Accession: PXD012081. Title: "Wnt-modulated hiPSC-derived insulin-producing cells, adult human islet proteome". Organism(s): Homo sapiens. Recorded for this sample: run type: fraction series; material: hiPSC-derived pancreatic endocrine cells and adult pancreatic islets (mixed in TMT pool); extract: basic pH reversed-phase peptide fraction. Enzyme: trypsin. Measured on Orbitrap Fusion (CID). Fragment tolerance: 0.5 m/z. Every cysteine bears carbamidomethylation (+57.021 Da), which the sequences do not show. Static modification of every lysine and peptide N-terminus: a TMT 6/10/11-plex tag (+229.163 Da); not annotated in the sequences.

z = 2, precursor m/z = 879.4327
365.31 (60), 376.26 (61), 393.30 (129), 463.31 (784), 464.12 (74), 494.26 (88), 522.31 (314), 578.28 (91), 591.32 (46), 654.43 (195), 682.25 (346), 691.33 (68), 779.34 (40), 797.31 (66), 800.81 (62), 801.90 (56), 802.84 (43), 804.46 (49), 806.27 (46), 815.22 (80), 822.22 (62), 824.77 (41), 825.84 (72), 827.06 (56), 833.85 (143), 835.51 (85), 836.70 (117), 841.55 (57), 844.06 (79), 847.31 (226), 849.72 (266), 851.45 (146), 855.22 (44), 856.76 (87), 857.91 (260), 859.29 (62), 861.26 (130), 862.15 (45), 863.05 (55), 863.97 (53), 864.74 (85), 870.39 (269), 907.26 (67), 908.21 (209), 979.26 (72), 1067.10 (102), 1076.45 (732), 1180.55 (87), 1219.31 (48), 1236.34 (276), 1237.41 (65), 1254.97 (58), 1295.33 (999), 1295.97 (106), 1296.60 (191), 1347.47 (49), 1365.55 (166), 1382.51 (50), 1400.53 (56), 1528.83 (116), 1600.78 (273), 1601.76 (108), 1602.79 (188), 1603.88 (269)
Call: YECPAGCLDSK
Conf.: 0.99
Chemical formula: C69[13C]8H122N16[15N]2O24S2 | Theoretical neutral mass: 1756.8530 Da | Mass error: -1.2 ppm | Explained intensity: 58% | From protein: Cysteine-rich secretory protein LCCL domain-containing 1 (CRISPLD1, Q9H336) | Protein positions: 311-321 | Precursor neutral mass: 1756.851 Da | Residues whose order the peaks leave open: none
Matched peaks: [(376.26, "y1"), (463.31, "y2"), (578.28, "y3"), (691.33, "y4"), (851.45, "y5"), (908.21, "y6"), (979.26, "y7"), (1076.45, "y8"), (1236.34, "y9"), (1365.55, "y10"), (393.30, "b1"), (522.31, "b2"), (682.25, "b3"), (779.34, "b4"), (907.26, "b6"), (1180.55, "b8"), (1295.33, "b9"), (1382.51, "b10"), (1347.47, "y10-H2O"), (365.31, "a1"), (494.26, "a2"), (654.43, "a3"), (870.39, "precursor-H2O++"), (464.12, "y2 iso1"), (1237.41, "y9 iso1")]